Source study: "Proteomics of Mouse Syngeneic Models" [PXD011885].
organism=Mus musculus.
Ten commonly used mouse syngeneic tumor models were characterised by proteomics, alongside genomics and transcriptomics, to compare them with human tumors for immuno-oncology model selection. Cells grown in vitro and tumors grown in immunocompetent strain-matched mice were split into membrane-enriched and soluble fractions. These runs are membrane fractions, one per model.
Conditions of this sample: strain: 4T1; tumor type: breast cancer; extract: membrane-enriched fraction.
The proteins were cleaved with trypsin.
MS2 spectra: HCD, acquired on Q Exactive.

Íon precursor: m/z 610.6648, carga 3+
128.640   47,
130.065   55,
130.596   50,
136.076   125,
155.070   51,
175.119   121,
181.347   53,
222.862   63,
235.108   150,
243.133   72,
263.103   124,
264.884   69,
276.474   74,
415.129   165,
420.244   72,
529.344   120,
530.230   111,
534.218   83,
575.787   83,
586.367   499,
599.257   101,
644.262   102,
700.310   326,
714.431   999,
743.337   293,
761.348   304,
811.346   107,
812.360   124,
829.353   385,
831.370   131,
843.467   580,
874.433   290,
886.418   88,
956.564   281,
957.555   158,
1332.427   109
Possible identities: {"QPSAYDVILEGAGLQIR": "probable, 90%"}
Modifications: none
Molecular formula: C81H132N22O26
Intensity explained: 63%
From protein: Laminin subunit gamma-2 (Lamc2, Q61092)
Residues: 281-297
Order taken from the database: Q1-V7, G11-A12, L14-I16
Peak assignments:
128.640   47 <none>,
130.065   55 <none>,
130.596   50 <none>,
136.076   125 <imm. Y>,
155.070   51 <none>,
175.119   121 <y1+>,
181.347   53 <none>,
222.862   63 <none>,
235.108   150 <int AY>,
243.133   72 <int LE>,
263.103   124 <none>,
264.884   69 <none>,
276.474   74 <none>,
415.129   165 <none>,
420.244   72 <none>,
529.344   120 <y4+>,
530.230   111 <b5-NH3+>,
534.218   83 <int PSAYD>,
575.787   83 <none>,
586.367   499 <y5+>,
599.257   101 <none>,
644.262   102 <b6-H2O+>,
700.310   326 <none>,
714.431   999 <y7+>,
743.337   293 <b7-H2O+>,
761.348   304 <b7+>,
811.346   107 <none>,
812.360   124 <none>,
829.353   385 <none>,
831.370   131 <none>,
843.467   580 <y8+>,
874.433   290 <b8+>,
886.418   88 <none>,
956.564   281 <y9+>,
957.555   158 <none>,
1332.427   109 <none>